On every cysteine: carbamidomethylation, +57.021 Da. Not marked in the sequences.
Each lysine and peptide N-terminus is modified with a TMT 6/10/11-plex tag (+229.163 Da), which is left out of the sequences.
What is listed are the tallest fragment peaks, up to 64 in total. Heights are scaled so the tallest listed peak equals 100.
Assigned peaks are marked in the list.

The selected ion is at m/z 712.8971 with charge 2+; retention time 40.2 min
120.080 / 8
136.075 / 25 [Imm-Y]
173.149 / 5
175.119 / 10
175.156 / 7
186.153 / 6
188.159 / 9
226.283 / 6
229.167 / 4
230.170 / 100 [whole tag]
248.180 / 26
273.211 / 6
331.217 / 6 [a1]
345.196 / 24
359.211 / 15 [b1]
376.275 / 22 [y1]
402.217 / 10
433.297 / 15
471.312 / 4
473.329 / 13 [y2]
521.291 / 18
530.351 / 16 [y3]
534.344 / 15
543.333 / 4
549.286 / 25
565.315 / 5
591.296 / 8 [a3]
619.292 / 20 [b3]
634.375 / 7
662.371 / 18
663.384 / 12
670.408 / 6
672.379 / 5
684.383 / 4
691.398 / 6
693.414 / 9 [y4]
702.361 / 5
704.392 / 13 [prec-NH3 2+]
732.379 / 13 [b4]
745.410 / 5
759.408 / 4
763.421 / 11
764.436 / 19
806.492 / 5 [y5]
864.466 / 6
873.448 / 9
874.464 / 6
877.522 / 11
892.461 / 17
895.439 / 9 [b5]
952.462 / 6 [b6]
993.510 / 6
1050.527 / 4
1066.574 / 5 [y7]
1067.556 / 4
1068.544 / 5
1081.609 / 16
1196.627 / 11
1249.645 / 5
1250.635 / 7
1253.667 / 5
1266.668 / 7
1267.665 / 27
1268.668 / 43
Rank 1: EMELYGPK - 99%
Modifications: only the fixed ones
Molecular formula: C59[13C]8H107N11[15N]2O18S
Calculated monoisotopic mass: 1423.7787 Da
Precursor mass error: +0.7 ppm
Backbone bonds with an ion: 6 of 7
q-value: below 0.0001
Residues the ladder does not order: M2-E3

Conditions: Source species: Homo sapiens. Sample details: strain: SaOS-2; material: osteosarcoma cells; tmt mix: MST4 overexpression and empty vector control, three replicates each. Enzyme used for proteolysis: trypsin. Acquired on Orbitrap Fusion with HCD.